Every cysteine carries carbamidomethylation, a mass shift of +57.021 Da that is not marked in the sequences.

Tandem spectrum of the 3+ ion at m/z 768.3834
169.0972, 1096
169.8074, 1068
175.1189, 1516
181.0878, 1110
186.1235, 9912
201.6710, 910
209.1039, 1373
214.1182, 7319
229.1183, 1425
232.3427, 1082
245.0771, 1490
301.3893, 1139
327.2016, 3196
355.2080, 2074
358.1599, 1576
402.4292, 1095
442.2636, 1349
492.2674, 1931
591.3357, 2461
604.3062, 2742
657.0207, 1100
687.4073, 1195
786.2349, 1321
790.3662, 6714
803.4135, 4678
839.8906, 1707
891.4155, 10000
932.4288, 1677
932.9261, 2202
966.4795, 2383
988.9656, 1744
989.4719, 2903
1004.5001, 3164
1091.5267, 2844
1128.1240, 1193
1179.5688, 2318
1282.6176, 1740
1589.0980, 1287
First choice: NVIIWGNHSSTQYPDVHHAK [strong, 90%]
PTMs: none
Theoretical neutral mass: 2302.1243 Da
Precursor mass error: +1.8 ppm
Cleavages seen: 9 of 19
Organism: Sparus aurata
Order not shown by the fragments: N1-V2, W5-S9, S10-Q12, P14-D15, H18-K20
Peaks accounted for: y3 at 355.2080, y4 at 492.2674, y5 at 591.3357, y7 at 803.4135, y8 at 966.4795, y11 at 1282.6176, y16++ at 932.4288, y17++ at 988.9656, b2 at 214.1182, b3 at 327.2016, b9-NH3 at 1004.5001, b10-NH3 at 1091.5267, a2 at 186.1235, int. HA at 209.1039, y16++ isotope at 932.9261, y17++ isotope at 989.4719

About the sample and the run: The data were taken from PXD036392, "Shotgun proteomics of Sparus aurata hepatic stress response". The sample material stems from Sparus aurata. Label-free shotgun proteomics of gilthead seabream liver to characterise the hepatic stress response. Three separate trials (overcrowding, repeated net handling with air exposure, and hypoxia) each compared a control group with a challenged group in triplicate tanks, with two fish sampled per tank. The sample: material: liver; trial: overcrowding; time: 54 days. The digest was prepared with trypsin. Which instrument? Q Exactive.